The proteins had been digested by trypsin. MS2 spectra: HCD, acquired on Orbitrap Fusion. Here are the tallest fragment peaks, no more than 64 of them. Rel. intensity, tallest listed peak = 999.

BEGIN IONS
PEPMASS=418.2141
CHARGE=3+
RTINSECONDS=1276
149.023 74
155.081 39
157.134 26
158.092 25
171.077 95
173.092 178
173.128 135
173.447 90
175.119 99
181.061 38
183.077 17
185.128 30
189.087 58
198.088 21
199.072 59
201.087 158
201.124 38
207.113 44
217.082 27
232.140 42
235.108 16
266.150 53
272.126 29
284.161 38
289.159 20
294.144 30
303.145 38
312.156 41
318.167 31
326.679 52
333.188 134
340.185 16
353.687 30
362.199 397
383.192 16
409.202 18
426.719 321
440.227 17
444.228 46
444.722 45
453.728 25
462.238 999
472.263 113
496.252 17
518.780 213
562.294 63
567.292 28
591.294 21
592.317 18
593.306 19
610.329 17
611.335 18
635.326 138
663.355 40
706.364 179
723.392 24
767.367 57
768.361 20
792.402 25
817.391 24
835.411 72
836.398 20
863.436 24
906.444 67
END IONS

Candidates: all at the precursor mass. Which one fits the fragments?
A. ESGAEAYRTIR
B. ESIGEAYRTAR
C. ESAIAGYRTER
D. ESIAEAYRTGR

Option D. The b and y ion matches total 4 for A, 7 for B, 5 for C and 11 for D.

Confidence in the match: 0.99
Fragment ions: 175.119 (y1), 232.140 (y2), 333.188 (y3), 326.679 (y5++), 723.392 (y6), 362.199 (y6++), 426.719 (y7++), 462.238 (y8++), 518.780 (y9++), 562.294 (y10++), 217.082 (b2), 158.092 (y1-NH3), 472.263 (y4-NH3), 635.326 (y5-NH3), 318.167 (y5-NH3++), 706.364 (y6-NH3), 353.687 (y6-NH3++), 835.411 (y7-NH3), 906.444 (y8-NH3), 453.728 (y8-NH3++), 199.072 (b2-H2O), 312.156 (b3-H2O), 383.192 (b4-H2O), 189.087 (a2), 157.134 (int(IA-CO)), 173.092 (int(AE-CO)), 173.128 (int(SI-CO)), 183.077 (int(AE-H2O)), 185.128 (int(IA)), 201.087 (int(AE)), 201.124 (int(SI)), 207.113 (int(AY-CO)), 235.108 (int(AY)), 272.126 (int(AEA))